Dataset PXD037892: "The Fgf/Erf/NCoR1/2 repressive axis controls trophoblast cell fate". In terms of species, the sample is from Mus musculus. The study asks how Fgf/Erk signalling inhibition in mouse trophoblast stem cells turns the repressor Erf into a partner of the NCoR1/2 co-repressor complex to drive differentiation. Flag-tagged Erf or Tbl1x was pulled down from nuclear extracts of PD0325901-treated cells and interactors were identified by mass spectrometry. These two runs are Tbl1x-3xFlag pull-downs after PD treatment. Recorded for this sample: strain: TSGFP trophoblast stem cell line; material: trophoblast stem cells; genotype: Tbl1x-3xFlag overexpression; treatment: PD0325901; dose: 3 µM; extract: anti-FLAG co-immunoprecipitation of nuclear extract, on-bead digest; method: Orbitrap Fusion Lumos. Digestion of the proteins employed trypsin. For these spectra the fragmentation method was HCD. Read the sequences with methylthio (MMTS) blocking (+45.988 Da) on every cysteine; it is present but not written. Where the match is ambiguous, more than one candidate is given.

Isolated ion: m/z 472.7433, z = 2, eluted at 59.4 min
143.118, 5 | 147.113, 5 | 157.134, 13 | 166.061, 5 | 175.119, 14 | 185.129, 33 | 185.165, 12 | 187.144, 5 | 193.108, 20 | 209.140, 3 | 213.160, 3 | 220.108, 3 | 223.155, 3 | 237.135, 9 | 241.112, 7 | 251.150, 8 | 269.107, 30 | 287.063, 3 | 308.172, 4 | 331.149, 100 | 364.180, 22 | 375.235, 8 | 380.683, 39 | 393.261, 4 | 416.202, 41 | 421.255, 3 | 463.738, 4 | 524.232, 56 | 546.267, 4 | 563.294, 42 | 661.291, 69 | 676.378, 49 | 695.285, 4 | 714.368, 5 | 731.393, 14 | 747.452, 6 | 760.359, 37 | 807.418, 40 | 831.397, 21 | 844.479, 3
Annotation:
- 157.13: a2
- 175.12: y1
- 185.13: b2
- 209.14: int. VH-CO
- 237.14: int. VH
- 287.06: int. HC
- 308.17: int. AVH
- 331.15: y5 2+
- 375.24: y3
- 380.68: y6 2+
- 393.26: a4
- 416.20: y7 2+
- 421.26: b4
- 463.74: p-H2O 2+
- 524.23: y4
- 661.29: y5
- 760.36: y6
- 831.40: y7
Match: IAVHCTVR (confidence 0.99)
Formula: C39H69N13O10S2; Mass error: -1.2 ppm; Intensity explained: 61%; Source protein: Large ribosomal subunit protein uL5 (Rpl11, Q9CXW4); Residues: 68-75; Precursor neutral mass: 943.472 Da; Order not fixed by the main ion series: T6-V7